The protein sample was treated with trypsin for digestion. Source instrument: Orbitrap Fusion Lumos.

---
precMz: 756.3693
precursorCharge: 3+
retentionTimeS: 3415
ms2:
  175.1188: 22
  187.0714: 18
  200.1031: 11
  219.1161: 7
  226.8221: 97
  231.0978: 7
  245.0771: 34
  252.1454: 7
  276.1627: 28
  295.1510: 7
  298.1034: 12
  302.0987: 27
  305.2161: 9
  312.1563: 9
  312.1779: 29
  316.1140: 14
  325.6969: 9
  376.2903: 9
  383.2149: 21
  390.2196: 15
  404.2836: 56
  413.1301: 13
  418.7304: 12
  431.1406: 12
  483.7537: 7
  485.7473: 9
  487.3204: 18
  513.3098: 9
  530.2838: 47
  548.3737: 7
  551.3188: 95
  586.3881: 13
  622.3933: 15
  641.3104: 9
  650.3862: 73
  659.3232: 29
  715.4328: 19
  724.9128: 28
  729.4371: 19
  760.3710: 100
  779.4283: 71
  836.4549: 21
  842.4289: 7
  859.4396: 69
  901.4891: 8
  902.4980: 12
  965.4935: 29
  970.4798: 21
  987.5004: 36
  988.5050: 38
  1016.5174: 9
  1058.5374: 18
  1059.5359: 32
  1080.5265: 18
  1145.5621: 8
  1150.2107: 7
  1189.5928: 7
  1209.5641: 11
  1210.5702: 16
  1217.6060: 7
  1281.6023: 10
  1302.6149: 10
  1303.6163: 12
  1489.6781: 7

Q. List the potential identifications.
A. (+304.21)-VM(+15.99)VEGEDEAQVTEFAHR [high, 99%]

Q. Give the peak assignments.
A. 175.1188 (y1), 312.1779 (y2), 383.2149 (y3), 530.2838 (y4), 659.3232 (y5), 760.3710 (y6), 859.4396 (y7), 987.5004 (y8), 1058.5374 (y9), 1302.6149 (y11), 404.2836 (b1), 551.3188 (b2), 650.3862 (b3), 779.4283 (b4), 836.4549 (b5), 965.4935 (b6), 1080.5265 (b7), 1209.5641 (b8), 295.1510 (y2-NH3), 641.3104 (y5-H2O), 970.4798 (y8-NH3), 487.3204 (b2-CH4SO), 586.3881 (b3-CH4SO), 715.4328 (b4-CH4SO), 901.4891 (b6-CH4SO), 1016.5174 (b7-CH4SO), 1145.5621 (b8-CH4SO), 376.2903 (a1), 622.3933 (a3), 187.0714 (internal EG), 200.1031 (internal AQ), 231.0978 (internal TE), 245.0771 (internal ED), 298.1034 (internal EGE-H2O), 302.0987 (internal GED), 316.1140 (internal EGE), 431.1406 (internal EGED), 305.2161 (tag ion), 988.5050 (y8+i), 1303.6163 (y11+i)

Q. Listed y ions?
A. y1, y2, y3, y4, y5, y6, y7, y8, y9 and y11.

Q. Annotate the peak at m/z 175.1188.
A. The annotation at m/z 175.1188 is y1, which stands for the last residue (R), charge 1+.

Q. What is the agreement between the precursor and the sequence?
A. Calculation gives m/z 756.3693, hence an error of 0.0 ppm.